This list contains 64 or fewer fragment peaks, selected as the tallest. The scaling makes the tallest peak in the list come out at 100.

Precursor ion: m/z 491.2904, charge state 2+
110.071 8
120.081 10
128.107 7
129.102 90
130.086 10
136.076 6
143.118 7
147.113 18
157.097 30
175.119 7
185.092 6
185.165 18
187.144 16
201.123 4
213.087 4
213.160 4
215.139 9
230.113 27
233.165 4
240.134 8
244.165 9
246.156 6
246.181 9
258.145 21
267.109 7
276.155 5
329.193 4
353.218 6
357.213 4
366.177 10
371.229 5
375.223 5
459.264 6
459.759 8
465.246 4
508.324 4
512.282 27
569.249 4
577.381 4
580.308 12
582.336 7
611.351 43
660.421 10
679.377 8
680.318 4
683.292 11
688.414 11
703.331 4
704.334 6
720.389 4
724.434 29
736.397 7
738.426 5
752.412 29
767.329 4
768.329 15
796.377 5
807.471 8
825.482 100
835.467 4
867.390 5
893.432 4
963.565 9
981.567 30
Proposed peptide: GVTLVHEVK
Conf.: 99%
Modified residues: none
Chemical formula: C44H76N12O13
Error: +0.8 ppm
Explained intensity: 66%
Observed mass: 980.566 Da
Order not fixed by the main ion series: G1-V2
Peaks accounted for:
110.071 8 immonium H
120.081 10 ?
128.107 7 ?
129.102 90 a2
130.086 10 y1-NH3
136.076 6 ?
143.118 7 ?
147.113 18 y1
157.097 30 b2
175.119 7 ?
185.092 6 ?
185.165 18 int LV-CO
187.144 16 int TL-CO
201.123 4 int VT
213.087 4 ?
213.160 4 int LV
215.139 9 int TL
230.113 27 ?
233.165 4 ?
240.134 8 b3-H2O
244.165 9 ?
246.156 6 ?
246.181 9 y2
258.145 21 b3
267.109 7 int HE
276.155 5 ?
329.193 4 ?
353.218 6 b4-H2O
357.213 4 y3-H2O
366.177 10 int VHE
371.229 5 b4
375.223 5 y3
459.264 6 ?
459.759 8 ?
465.246 4 int VHEV
508.324 4 ?
512.282 27 y4
569.249 4 ?
577.381 4 ?
580.308 12 ?
582.336 7 ?
611.351 43 y5
660.421 10 ?
679.377 8 ?
680.318 4 ?
683.292 11 ?
688.414 11 ?
703.331 4 ?
704.334 6 ?
720.389 4 ?
724.434 29 y6
736.397 7 b7
738.426 5 ?
752.412 29 ?
767.329 4 ?
768.329 15 ?
796.377 5 ?
807.471 8 y7-H2O
825.482 100 y7
835.467 4 b8
867.390 5 ?
893.432 4 ?
963.565 9 ?
981.567 30 p

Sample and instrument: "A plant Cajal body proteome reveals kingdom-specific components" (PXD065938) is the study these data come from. Sample species: Nicotiana benthamiana. The sample: material: leaf nuclear fractions and isolated Cajal bodies; extract: fluorescence-activated sorted nuclei and particles, crosslink reversed; method: label-free, Orbitrap Exploris 480, top20 HCD; pooled peak list. Proteins were subjected to digestion with trypsin. Fragments with a clear isotope pattern were recalculated as singly charged ions.